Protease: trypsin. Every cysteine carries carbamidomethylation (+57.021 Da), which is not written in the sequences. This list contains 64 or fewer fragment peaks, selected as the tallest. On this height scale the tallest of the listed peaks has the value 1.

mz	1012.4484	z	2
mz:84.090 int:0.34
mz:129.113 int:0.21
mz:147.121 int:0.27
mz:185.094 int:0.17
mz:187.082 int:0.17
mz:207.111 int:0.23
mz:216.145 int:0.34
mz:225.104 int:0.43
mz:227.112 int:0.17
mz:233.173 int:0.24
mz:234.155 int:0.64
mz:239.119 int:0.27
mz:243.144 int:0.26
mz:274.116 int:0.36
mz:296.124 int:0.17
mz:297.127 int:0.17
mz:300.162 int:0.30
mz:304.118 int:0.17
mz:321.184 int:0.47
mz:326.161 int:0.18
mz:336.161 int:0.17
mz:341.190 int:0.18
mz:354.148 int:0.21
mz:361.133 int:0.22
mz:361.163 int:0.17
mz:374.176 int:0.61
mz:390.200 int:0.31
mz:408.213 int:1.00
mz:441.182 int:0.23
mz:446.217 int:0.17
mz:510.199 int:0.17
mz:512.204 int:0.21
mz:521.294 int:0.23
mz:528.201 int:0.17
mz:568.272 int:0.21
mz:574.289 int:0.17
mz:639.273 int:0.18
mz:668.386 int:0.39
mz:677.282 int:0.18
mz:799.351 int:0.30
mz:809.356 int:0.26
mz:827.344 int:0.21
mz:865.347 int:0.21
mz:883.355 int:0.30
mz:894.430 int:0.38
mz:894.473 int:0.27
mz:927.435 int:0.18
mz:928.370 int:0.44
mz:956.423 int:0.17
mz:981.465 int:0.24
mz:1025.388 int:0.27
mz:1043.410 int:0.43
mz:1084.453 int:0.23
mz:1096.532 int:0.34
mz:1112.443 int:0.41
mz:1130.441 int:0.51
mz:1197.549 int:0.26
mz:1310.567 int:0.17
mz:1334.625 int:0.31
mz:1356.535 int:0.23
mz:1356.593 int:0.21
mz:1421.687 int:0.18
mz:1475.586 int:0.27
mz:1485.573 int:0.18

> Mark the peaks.
* 408.213 = y4
* 521.294 = y5 +I
* 894.473 = y8 +PEF
* 981.465 = y9 +S
* 1096.532 = y10 +D
* 1197.549 = y11 +T
* 1334.625 = y12 +H
* 361.133 = b4
* 827.344 = b8
* 1043.410 = b10 +TD
* 1130.441 = b11 +S
* 1356.535 = b13 +PE
* 390.200 = y4-H2O
* 809.356 = b8-H2O
* 1112.443 = b11-H2O
* 799.351 = a8

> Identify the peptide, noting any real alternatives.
{"SSGELESHTDSPEFISSSK": "firm, 99%"}